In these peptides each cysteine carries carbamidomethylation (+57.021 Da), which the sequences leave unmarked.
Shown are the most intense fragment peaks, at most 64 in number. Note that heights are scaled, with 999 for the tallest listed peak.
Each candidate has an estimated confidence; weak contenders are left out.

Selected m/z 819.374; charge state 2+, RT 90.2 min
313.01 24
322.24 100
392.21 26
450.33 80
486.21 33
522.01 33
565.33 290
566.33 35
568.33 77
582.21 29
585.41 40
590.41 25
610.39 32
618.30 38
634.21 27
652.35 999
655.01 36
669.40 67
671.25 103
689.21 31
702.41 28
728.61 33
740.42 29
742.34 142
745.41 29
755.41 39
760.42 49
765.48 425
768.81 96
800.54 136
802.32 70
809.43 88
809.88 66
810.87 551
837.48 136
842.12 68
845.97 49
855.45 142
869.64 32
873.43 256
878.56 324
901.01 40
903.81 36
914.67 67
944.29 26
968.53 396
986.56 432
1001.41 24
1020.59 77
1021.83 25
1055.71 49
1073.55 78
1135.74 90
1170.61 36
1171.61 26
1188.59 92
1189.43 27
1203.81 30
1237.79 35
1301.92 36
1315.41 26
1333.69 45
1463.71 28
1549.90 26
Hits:
1. ASENTDAALISDQFR: very high, 99%
Modified residues: none; Formula: C68H108N20O27; Monoisotopic mass: 1636.7693 Da; Intensity explained: 76%; Backbone bonds with an ion: 11 of 14; Species: Desulfonema magnum; Neutral mass: 1636.733 Da; Order not shown by the fragments: A1-S2, E3-T5
Peak annotations:
322.24: y2
450.33: y3
565.33: y4
652.35: y5
765.48: y6
878.56: y7
1020.59: y9
1135.74: y10
568.33: y10²⁺
740.42: y13²⁺
618.30: b6
689.21: b7
760.42: b8
873.43: b9
986.56: b10
1073.55: b11
1188.59: b12
1463.71: b14
1333.69: y12-NH3
486.21: b5-NH3
671.25: b7-H2O
742.34: b8-H2O
855.45: b9-H2O
968.53: b10-H2O
1170.61: b12-H2O
590.41: a6
810.87: prec-H2O²⁺
566.33: y4 M+1
1189.43: b12 M+1

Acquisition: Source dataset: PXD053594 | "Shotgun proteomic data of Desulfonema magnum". The sample derives from Desulfonema magnum str. Montpellier. The sample: material: cells; medium: fumarate; extract: whole-cell lysate, in-solution tryptic digest (shotgun). Digestion of the proteins employed trypsin. Run on Bruker Daltonics amaZon series. Fragment tolerance: 0.5 m/z.